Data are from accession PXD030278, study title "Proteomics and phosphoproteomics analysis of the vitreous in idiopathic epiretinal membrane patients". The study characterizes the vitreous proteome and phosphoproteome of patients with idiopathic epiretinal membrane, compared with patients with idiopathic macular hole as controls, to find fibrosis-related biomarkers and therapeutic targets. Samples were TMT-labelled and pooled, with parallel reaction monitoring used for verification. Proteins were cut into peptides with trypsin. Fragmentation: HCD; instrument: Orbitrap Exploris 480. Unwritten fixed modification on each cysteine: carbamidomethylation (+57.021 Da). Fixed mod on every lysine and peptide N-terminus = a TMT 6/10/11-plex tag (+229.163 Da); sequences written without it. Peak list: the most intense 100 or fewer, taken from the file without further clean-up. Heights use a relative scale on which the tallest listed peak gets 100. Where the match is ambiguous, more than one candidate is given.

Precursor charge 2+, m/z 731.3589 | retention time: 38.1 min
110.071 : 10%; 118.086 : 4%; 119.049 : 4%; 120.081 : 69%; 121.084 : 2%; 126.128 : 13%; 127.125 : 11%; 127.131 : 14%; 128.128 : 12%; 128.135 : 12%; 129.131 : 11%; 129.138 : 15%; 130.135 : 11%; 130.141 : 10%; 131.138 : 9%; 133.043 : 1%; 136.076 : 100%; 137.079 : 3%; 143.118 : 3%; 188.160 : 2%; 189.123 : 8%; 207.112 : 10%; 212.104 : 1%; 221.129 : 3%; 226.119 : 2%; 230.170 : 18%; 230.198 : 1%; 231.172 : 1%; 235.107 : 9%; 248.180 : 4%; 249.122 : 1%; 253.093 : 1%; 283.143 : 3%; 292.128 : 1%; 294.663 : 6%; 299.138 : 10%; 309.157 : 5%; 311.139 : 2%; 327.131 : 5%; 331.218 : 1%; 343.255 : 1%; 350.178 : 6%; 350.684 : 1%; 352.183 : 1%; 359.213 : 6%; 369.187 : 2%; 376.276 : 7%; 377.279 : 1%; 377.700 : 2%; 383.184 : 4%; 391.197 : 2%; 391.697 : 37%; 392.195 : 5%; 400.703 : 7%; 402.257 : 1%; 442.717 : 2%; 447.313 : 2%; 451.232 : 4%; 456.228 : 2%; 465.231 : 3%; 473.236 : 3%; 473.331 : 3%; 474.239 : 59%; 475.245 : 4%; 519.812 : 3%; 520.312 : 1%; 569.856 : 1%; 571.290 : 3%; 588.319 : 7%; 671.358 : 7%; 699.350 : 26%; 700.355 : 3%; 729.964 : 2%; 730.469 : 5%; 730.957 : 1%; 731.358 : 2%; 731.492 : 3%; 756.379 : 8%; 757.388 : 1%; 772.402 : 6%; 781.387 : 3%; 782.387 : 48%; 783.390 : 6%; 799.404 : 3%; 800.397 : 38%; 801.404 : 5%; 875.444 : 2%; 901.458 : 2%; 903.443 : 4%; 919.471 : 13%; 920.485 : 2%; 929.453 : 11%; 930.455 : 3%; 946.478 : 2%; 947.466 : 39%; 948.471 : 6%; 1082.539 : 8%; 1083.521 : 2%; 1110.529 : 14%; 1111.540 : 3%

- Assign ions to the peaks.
  118.086  y1 +V
189.123  y2 +A
352.183  y3 +Y
359.213  b1 +E
474.239  b2 +D
571.290  b3 +P
699.350  b4 +Q
800.397  b5 +T
947.466  b6 +F
1110.529  b7 +Y
456.228  b2-H2O
782.387  b5-H2O
929.453  b6-H2O
331.218  a1
671.358  a4
772.402  a5
919.471  a6
1082.539  a7
731.358  p²⁺
207.112  internal-YA-CO
221.129  internal-TF-CO
226.119  internal-PQ
235.107  internal-YA
249.122  internal-TF
283.143  internal-FY-CO
299.138  internal-YY-CO
311.139  internal-FY
327.131  internal-YY
120.081  imm(F)
136.076  imm(Y)
230.170  intact tag
126.128  reporter ion
127.125  reporter ion
127.131  reporter ion
128.128  reporter ion
128.135  reporter ion
129.131  reporter ion
129.138  reporter ion
130.135  reporter ion
130.141  reporter ion
131.138  reporter ion
121.084  imm(F) iso1
137.079  imm(Y) iso1
231.172  intact tag iso1
475.245  b2 iso1
700.355  b4 iso1
783.390  b5-H2O iso1
801.404  b5 iso1
930.455  b6-H2O iso1
948.471  b6 iso1
1111.540  b7 iso1

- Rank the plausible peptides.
  EDPQTFYYAV
Estimated confidence: 0.99
Other candidates: -